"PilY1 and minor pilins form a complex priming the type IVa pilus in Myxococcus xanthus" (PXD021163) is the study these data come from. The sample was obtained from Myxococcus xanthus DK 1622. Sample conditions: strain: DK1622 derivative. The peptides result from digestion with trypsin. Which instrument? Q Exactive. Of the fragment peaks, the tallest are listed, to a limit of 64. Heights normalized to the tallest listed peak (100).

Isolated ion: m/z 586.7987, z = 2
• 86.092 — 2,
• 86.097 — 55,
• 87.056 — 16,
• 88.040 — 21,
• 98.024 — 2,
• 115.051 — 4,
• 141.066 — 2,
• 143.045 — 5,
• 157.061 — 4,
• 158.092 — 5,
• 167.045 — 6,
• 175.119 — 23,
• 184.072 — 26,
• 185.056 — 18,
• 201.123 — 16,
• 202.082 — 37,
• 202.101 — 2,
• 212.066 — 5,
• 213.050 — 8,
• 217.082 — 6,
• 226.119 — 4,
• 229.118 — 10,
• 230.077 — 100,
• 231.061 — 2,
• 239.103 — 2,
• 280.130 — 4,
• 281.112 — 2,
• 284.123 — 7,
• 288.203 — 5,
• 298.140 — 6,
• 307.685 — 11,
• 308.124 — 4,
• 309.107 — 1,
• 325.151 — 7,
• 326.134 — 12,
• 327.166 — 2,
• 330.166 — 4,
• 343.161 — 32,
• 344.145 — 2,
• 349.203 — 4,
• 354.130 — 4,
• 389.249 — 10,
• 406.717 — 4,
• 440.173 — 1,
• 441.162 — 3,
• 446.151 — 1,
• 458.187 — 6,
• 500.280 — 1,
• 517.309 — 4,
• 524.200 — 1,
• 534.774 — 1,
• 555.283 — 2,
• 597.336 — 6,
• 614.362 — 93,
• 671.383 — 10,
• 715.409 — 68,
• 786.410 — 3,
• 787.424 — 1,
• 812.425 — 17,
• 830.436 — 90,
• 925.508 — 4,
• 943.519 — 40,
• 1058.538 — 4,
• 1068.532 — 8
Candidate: NDLDTPQTIR, very strong
Precursor error: -0.4 ppm
Cleavages seen: 9 of 9
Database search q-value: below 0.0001
From protein: TIGR04551 family protein (MXAN_5931, Q1CZV5)
Location: 655-664
Organism: Myxococcus xanthus
Precursor neutral mass: 1171.583 Da
Residues the ladder does not order: none
Ions assigned: 175.119 (y1) | 288.203 (y2) | 389.249 (y3) | 517.309 (y4) | 614.362 (y5) | 307.685 (y5^2) | 715.409 (y6) | 830.436 (y7) | 943.519 (y8) | 1058.538 (y9) | 230.077 (b2) | 343.161 (b3) | 458.187 (b4) | 158.092 (y1-17) | 500.280 (y4-17) | 597.336 (y5-17) | 349.203 (y6-18^2) | 812.425 (y7-18) | 406.717 (y7-18^2) | 925.508 (y8-18) | 212.066 (b2-18) | 213.050 (b2-17) | 325.151 (b3-18) | 326.134 (b3-17) | 440.173 (b4-18) | 441.162 (b4-17) | 87.056 (a1) | 202.082 (a2) | 201.123 (internal-DL-28) | 217.082 (internal-DT) | 226.119 (internal-PQ) | 229.118 (internal-DL) | 327.166 (internal-TPQ) | 330.166 (internal-LDT) | 344.145 (internal-DLD) | 86.097 (immonium L/I) | 88.040 (immonium D)